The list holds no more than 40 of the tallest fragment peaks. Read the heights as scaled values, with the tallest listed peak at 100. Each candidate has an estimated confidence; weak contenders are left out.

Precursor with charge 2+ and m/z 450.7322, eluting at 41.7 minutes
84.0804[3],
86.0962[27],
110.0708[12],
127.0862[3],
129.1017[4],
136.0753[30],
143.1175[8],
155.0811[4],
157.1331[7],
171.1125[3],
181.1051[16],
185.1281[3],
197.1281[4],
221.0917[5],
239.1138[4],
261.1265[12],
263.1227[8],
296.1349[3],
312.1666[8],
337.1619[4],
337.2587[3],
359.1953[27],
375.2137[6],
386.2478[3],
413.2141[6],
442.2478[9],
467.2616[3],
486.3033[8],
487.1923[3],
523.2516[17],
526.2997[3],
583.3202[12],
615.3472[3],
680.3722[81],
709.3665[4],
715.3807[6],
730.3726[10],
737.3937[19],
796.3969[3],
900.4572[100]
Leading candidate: YGPGLTHGV, very strong, 99%
Modifications: none
Formula: C41H61N11O12
Theoretical neutral mass: 899.4501 Da
Matched intensity: 66%
Bonds covered: 6 of 8
Species: Homo sapiens
Order not shown by the fragments: H7-V9
Interpreted peaks: 86.0962: immonium L/I | 110.0708: immonium H | 127.0862: int(GP-CO) | 136.0753: immonium Y | 143.1175: int(GL-CO) | 155.0811: int(GP) | 171.1125: int(GL) | 221.0917: b2 | 239.1138: int(TH) | 296.1349: int(THG) | 312.1666: y3 | 413.2141: y4 | 526.2997: y5 | 583.3202: y6 | 680.3722: y7 | 737.3937: y8 | 900.4572: precursor

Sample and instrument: The sample originates from Homo sapiens. Sample details: run type: fraction series; strain: SK-N-MC expressing HLA-A*02:01; material: cells; health: Ewing sarcoma; treatment: untreated; extract: HLA class I peptides (bb7.2 immunoprecipitation); fraction: 5. Digestion protocol: none (no protease). Tandem mass spectra were obtained on Orbitrap Fusion.